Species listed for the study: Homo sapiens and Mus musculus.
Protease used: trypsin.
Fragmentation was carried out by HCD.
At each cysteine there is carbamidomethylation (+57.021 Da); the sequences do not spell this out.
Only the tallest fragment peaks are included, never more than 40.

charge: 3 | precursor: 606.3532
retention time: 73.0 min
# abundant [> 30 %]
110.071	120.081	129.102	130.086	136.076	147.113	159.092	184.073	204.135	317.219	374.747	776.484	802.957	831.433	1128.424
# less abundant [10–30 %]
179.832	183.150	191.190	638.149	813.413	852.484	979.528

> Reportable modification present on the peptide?
No, there is none to report.

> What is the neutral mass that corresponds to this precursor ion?
1816.038 Da, obtained as 3 × (m/z − 1.00728).

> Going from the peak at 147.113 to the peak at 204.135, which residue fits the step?
That is a gap of 57.022, so it matches glycine (G) (residue mass 57.021).

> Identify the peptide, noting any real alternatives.
* IVIRFFPLEAWQIGK - very high, 99%

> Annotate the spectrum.
| m/z | ion |
|---|---|
| 120.081 | imm F |
| 776.484 | b6 |
| 130.086 | y1-NH3 |
| 147.113 | y1 |
| 129.102 | y1-H2O |
| 204.135 | y2 |
| 831.433 | y7 |
| 159.092 | imm W |
| 317.219 | y3 |
| 802.957 | y13^2 |
| 813.413 | y7-H2O |
| 852.484 | y14^2 |

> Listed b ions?
b6.

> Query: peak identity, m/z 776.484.
The peak at m/z 776.484 is the ion b6, which here means the first 6 residues (IVIRFF), charge 1+.

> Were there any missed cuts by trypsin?
Yes, 1; the enzyme did not cut after R4.